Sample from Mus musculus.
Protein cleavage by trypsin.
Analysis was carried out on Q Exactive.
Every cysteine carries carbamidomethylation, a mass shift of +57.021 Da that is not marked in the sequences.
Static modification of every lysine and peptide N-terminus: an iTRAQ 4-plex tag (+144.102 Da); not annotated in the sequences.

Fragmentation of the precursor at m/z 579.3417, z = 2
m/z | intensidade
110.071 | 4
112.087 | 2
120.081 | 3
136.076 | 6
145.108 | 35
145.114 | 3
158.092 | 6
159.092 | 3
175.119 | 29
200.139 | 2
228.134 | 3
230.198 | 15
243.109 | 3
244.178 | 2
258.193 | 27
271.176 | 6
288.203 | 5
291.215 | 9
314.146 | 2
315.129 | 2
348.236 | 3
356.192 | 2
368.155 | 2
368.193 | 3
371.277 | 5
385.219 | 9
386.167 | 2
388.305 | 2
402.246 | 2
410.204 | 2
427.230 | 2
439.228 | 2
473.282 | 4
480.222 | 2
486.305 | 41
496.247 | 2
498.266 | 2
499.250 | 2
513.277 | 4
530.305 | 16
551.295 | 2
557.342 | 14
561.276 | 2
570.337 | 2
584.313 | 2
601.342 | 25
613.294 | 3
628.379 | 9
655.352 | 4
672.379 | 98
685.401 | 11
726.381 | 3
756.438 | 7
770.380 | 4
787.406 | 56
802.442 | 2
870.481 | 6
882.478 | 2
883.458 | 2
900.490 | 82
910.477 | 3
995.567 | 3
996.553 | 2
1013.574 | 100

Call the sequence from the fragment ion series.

Precursor record: m/z 579.3417 | charge 2+ | neutral mass 1156.669 Da.

Starting from water plus a proton (19.018), the y series reads from the C-terminus:
y1 175.119: +156.101 = R
y2 288.203: +113.084 = L/I
y3 402.246: +114.043 = N
y4 473.282: +71.036 = A
y5 530.305: +57.023 = G
y6 601.342: +71.037 = A
y7 672.379: +71.037 = A
y8 787.406: +115.027 = D
y9 900.490: +113.084 = L/I
What remains between the final y ion and the whole peptide (MH+)? 257.19 = L/I with the terminal +144.10

From a start of one proton (1.007), the b ions read from the N-terminal end:
b1 258.193: +257.186 = L/I with the terminal +144.10
b2 371.277: +113.084 = L/I
b3 486.305: +115.028 = D
b4 557.342: +71.037 = A
b5 628.379: +71.037 = A
b6 685.401: +57.022 = G
b7 756.438: +71.037 = A
b8 870.481: +114.043 = N
Between the last b ion and the whole peptide (MH+ - H2O): 269.18 = a gap that could be L/I + R

Match: LLDAAGANLR, calculated mass 1156.669 Da. These steps cannot tell L from I.

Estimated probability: 99%
Fragment annotation: Imm-R-NH3 (112.087), cleaved tag (145.108), y1-NH3 (158.092), y1 (175.119), internal NL-CO (200.139), internal NL (228.134), a1 (230.198), internal GAN (243.109), b1 (258.193), y2-NH3 (271.176), y2 (288.203), internal AGAN (314.146), internal DAAG (315.129), internal GANL (356.192), b2 (371.277), y3-NH3 (385.219), y3 (402.246), y4 (473.282), b3 (486.305), y5-NH3 (513.277), y5 (530.305), b4 (557.342), parent-H2O++ (570.337), y6-NH3 (584.313), y6 (601.342), b5 (628.379), y7-NH3 (655.352), y7 (672.379), b6 (685.401), b7 (756.438), y8-NH3 (770.380), y8 (787.406), b8 (870.481), y9-H2O (882.478), y9-NH3 (883.458), y9 (900.490)